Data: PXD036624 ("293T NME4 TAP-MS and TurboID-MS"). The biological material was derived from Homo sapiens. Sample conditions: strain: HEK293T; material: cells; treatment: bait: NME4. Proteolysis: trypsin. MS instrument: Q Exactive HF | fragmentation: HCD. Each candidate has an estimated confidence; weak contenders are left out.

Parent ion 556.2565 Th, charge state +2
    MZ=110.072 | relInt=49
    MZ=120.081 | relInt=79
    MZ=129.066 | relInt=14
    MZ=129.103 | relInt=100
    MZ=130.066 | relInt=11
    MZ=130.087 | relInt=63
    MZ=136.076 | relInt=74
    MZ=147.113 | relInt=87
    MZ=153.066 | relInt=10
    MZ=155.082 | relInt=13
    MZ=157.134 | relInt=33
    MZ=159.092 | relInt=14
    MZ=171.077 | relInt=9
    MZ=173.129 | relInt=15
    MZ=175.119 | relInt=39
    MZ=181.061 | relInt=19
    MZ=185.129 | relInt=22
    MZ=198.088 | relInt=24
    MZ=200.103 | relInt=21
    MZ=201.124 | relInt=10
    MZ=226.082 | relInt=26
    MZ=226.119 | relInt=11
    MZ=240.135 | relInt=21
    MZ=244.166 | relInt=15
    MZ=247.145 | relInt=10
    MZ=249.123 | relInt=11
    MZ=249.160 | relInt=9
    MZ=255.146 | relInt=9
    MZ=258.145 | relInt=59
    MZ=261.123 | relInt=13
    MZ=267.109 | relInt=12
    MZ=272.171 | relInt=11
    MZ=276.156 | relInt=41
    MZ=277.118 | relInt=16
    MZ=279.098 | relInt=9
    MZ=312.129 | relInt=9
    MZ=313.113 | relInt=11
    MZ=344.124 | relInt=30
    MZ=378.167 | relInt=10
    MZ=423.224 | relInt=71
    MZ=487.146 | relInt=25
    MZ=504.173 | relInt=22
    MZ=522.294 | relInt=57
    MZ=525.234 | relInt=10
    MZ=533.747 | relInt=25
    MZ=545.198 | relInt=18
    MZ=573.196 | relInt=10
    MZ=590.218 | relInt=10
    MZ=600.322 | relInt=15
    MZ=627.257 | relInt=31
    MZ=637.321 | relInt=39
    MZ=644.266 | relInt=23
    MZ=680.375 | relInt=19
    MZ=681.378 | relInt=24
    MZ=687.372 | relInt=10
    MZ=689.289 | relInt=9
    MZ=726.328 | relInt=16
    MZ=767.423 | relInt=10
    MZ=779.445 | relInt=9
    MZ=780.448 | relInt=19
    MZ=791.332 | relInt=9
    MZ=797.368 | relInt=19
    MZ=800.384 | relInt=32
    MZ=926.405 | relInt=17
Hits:
#1 NT[Dehydrated]NYDVFEK (confidence 0.90)
Modifications: dehydration on T2
Molecular formula: C50H70N12O17
Error: +0.2 ppm
Intensity explained: 53%
Bonds covered: 7 of 8
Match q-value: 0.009
Protein: Small ribosomal subunit protein uS15m (MRPS15, P82914)
Position in protein: 172-180
Measured neutral mass: 1110.498 Da
Residues the ladder does not order: N1-T2
Fragment assignments:
m/z 129.103: y1-H2O
m/z 147.113: y1
m/z 120.081: imm. F
m/z 136.076: imm. Y
m/z 423.224: y3
m/z 130.087: y1-NH3
m/z 258.145: y2-H2O
m/z 522.294: y4
m/z 276.156: y2
m/z 637.321: y5
m/z 800.384: y6
m/z 198.088: b2
m/z 181.061: b2-NH3
m/z 277.118: int. FE
m/z 249.123: int. FE-CO
m/z 573.196: b5-NH3
m/z 590.218: b5
m/z 247.145: int. VF
m/z 525.234: int. YDVF
m/z 378.167: int. YDV
m/z 312.129: b3
m/z 689.289: b6
m/z 279.098: int. YD